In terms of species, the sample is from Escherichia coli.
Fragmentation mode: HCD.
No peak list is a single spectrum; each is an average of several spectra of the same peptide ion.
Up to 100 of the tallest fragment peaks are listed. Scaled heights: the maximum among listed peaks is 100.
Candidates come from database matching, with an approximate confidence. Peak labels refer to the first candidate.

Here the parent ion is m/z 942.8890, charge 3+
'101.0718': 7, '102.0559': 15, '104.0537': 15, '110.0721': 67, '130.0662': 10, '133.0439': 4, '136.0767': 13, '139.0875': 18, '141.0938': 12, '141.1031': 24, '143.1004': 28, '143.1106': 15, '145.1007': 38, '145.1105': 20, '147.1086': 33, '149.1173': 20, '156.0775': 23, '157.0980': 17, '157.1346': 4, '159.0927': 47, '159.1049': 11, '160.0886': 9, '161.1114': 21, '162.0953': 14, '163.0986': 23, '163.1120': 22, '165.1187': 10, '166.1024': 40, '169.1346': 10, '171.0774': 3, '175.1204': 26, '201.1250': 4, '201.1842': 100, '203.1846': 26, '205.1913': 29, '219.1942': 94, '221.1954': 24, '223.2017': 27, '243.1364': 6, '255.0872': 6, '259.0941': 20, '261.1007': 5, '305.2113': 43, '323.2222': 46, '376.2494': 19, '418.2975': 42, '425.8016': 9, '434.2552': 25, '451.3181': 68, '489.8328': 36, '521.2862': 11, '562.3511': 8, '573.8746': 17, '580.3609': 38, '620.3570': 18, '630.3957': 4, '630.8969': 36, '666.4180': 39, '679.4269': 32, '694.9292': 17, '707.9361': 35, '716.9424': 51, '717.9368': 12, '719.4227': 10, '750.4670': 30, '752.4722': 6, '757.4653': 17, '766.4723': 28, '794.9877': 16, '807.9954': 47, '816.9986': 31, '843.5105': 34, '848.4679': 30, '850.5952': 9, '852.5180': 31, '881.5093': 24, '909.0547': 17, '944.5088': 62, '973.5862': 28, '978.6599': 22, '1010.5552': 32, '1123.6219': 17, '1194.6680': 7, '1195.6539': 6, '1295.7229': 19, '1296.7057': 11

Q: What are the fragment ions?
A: 451.3181: y1 +K[iTRAQ8plex], 580.3609: y2 +E, 679.4269: y3 +V, 750.4670: y4 +A, 881.5093: y5 +M, 1010.5552: y6 +E, 1123.6219: y7 +I, 1194.6680: y8 +A, 1295.7229: y9 +T, 418.2975: b1 +[iTRAQ8plex]-L, 850.5952: b2 +K[iTRAQ8plex], 425.8016: b2 2+, 978.6599: b3 +Q, 489.8328: b3 2+, 573.8746: b5 2+ +PA, 630.8969: b6 2+ +N, 666.4180: b7 2+ +A, 716.9424: b8 2+ +T, 766.4723: b9 2+ +V, 816.9986: b10 2+ +T, 852.5180: b11 2+ +A, 909.0547: b12 2+ +I, 973.5862: b13 2+ +E, 562.3511: y2-H2O, 707.9361: b8-H2O 2+, 757.4653: b9-H2O 2+, 807.9954: b10-H2O 2+, 843.5105: b11-H2O 2+, 101.0718: immonium Q, 102.0559: immonium E, 104.0537: immonium M, 305.2113: tag ion, 1195.6539: y8 iso1, 1296.7057: y9 iso1

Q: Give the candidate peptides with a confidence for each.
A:
  [iTRAQ8plex]-LK[iTRAQ8plex]QPANATVTAIEMAVEK[iTRAQ8plex] 99%

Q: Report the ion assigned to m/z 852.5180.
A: The ion b11 2+ accounts for m/z 852.5180: the first 11 residues (LKQPANATVTA), charge 2+.

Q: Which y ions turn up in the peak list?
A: y1, y2, y3, y4, y5, y6, y7, y8 and y9.

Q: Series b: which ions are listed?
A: b1, b2, b3, b5, b6, b7, b8, b9, b10, b11, b12 and b13.

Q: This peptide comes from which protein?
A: Carbamoyl phosphate synthase large chain (carB, P00968), residues 687 to 704.